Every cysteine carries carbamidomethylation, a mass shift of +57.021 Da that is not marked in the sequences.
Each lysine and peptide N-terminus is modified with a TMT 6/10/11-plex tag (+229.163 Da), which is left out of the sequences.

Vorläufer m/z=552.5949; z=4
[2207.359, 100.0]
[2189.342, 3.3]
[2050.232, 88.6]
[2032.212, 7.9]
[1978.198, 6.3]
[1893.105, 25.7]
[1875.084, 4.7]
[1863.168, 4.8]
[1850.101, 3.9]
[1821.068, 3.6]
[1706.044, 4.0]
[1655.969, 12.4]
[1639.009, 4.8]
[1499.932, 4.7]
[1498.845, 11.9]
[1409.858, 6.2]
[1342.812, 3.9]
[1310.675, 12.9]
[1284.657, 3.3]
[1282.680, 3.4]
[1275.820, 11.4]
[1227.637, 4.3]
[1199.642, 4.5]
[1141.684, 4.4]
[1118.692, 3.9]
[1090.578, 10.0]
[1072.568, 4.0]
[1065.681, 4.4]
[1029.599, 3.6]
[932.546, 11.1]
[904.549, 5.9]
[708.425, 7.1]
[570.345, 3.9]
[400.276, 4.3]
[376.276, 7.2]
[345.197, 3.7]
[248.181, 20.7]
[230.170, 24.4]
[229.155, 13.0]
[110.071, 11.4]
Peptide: DKTEPIKGFQK, high, 90%
Elemental formula: C90[13C]16H175N19[15N]4O26 | Precursor mass error: +0.4 ppm | Explained intensity: 39% | Cleavages seen: 6 of 10 | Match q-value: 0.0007 | From protein: Lipoamide acyltransferase component of branched-chain alpha-keto acid dehydrogenase complex, mitochondrial (DBT, P11182) | Position in protein: 251-261 | Organism: Homo sapiens | Measured neutral mass: 2206.350 Da
Annotation: 2207.36 -> precursor, 230.17 -> intact tag, 1275.82 -> y7, 932.55 -> b4, 376.28 -> y1, 708.43 -> y4, 904.55 -> a4, 1863.17 -> y10, 1499.93 -> b7, 1065.68 -> y5, 345.20 -> b1, 1029.60 -> b5

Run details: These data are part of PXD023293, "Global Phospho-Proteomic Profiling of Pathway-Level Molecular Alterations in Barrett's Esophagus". Taxonomy: Homo sapiens. Conditions of this sample: material: esophageal biopsy; multiplexed: Barrett's esophagus, paired adjacent normal and non-Barrett's control biopsies. The digest was prepared with trypsin. Spectra were acquired on Q Exactive HF-X. Processing: isotope clusters collapsed and converted to charge 1; other peaks left as measured.